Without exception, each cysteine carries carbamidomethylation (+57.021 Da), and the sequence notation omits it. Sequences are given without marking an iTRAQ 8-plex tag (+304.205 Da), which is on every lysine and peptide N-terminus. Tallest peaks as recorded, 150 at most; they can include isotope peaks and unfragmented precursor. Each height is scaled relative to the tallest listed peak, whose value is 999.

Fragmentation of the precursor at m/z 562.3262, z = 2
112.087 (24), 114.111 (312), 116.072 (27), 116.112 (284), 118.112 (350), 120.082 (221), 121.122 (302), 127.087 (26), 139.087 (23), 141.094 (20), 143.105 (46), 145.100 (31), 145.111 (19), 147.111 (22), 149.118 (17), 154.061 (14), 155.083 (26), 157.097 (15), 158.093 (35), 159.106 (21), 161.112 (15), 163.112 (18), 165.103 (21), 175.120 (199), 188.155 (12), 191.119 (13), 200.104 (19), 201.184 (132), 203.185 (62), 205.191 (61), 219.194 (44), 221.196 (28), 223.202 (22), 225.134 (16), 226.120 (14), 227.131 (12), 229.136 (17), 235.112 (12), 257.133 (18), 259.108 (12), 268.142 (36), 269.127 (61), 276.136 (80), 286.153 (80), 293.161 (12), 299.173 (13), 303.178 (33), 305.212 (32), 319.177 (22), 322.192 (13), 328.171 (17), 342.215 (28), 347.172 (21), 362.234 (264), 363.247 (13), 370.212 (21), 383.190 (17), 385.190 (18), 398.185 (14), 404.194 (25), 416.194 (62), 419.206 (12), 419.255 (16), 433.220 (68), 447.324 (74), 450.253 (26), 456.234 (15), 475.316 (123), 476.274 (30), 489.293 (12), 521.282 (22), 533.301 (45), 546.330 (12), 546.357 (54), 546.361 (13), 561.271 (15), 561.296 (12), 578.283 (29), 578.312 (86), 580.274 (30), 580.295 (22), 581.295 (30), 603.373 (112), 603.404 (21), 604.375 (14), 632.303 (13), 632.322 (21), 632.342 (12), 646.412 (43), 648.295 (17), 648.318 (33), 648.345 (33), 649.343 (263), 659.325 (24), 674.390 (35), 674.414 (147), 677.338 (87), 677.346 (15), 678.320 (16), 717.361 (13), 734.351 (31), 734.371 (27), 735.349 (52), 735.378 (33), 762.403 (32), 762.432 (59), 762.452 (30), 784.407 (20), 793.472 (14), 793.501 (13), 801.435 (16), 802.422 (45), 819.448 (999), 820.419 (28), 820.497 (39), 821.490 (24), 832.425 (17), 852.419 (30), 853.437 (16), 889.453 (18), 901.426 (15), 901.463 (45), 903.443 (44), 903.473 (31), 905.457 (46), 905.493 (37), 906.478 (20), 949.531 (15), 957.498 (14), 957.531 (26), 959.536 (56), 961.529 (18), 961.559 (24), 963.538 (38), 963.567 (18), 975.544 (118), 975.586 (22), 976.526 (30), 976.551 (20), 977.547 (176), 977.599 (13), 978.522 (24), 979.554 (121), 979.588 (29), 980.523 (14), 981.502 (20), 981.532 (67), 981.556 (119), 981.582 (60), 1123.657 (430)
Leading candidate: GIAGAFQR
How sure: 99%
Lower-ranked matches: none close
Modified residues: only the fixed ones; Precursor error: -6.6 ppm; Share of listed intensity explained: 43%; Bond coverage: 7 of 7; Neutral mass: 1122.638 Da; Residues whose order the peaks leave open: none
Assignments: p at 1123.657; reporter at 118.112; reporter at 114.111; reporter at 121.122; reporter at 116.112; b1 at 362.234; y6 at 649.343; y1 at 175.120; b5 at 674.414; b2 at 475.316; b4 at 603.373; y5 at 578.312; y2-NH3 at 286.153; GAF internal at 276.136; a2 at 447.324; y3-NH3 at 433.220; y7 at 762.432; b3 at 546.357; y1-NH3 at 158.093; y2 at 303.178; intact tag at 305.212; y3 at 450.253; GAFQ internal at 404.194; imm R-NH3 at 112.087; b6 at 821.490; y4 at 521.282; AFQ internal at 347.172; y6-NH3 at 632.322; AGA internal at 200.104; b7 at 949.531; b4 iso1 at 604.375

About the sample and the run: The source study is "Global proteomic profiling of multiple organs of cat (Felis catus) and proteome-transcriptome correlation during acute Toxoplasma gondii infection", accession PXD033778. The sample under study is from Felis catus. Recorded for this sample: time: 7 days post-infection. Proteins were digested with trypsin. Measured on TripleTOF 5600.